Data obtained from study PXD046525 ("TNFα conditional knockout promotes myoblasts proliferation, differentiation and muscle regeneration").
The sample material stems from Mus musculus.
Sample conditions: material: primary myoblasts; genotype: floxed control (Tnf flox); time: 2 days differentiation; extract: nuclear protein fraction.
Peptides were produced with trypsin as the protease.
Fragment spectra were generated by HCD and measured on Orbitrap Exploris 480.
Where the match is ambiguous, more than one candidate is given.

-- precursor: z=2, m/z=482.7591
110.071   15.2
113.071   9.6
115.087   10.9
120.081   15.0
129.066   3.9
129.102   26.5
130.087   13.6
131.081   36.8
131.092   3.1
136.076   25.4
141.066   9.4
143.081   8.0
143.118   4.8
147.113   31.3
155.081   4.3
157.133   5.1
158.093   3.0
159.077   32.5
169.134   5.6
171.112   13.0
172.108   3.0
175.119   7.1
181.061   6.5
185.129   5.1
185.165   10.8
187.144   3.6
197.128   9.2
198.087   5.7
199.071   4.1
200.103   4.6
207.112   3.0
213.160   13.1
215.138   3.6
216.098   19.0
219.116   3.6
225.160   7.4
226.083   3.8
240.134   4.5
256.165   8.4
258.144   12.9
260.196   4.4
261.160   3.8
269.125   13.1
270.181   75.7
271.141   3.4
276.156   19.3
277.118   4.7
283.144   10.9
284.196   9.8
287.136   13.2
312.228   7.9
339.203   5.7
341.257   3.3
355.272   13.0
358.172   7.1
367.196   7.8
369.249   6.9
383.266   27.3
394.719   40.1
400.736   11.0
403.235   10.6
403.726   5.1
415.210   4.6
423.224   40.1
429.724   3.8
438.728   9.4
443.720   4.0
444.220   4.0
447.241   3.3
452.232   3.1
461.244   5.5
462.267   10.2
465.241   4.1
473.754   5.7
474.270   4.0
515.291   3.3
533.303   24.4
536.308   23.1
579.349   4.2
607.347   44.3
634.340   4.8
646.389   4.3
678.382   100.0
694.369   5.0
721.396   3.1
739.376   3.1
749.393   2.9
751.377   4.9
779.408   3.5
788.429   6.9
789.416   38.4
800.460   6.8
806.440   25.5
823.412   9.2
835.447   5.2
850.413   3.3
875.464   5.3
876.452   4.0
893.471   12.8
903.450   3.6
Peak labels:
* 147.113 = y(1) +K
* 276.156 = y(2) +E
* 423.224 = y(3) +F
* 536.308 = y(4) +L
* 607.347 = y(5) +A
* 678.382 = y(6) +A
* 806.440 = y(7) +Q
* 403.726 = y(7)^2
* 893.471 = y(8) +S
* 447.241 = y(8)^2
* 159.077 = b(2) +AS
* 287.136 = b(3) +Q
* 358.172 = b(4) +A
* 129.102 = y(1)-H2O
* 130.087 = y(1)-NH3
* 258.144 = y(2)-H2O
* 788.429 = y(7)-H2O
* 789.416 = y(7)-NH3
* 394.719 = y(7)-H2O^2
* 875.464 = y(8)-H2O
* 876.452 = y(8)-NH3
* 438.728 = y(8)-NH3^2
* 141.066 = b(2)-H2O
* 269.125 = b(3)-H2O
* 131.081 = a(2)
* 473.754 = precursor-H2O^2
* 115.087 = AA-CO internal
* 143.081 = AA internal
* 157.133 = AL-CO internal
* 172.108 = QA-CO internal
* 185.129 = AL internal
* 198.087 = SQ-H2O internal
* 200.103 = QA internal
* 216.098 = SQ internal
* 256.165 = AAL internal
* 261.160 = LF internal
* 271.141 = QAA internal
* 277.118 = FE internal
* 403.235 = AALF internal
* 120.081 = imm F
Proposed peptides:
1. ASQAALFEK (confident, 99%)
Modified residues: none
Molecular formula: C43H69N11O14
Monoisotopic mass: 963.5025 Da
Backbone bonds with an ion: 8 of 8
Protein match: Coiled-coil domain-containing protein 102A (Ccdc102a, Q3TMW1)
Position in protein: 405-413
Species: Mus musculus
Order not fixed by the main ion series: none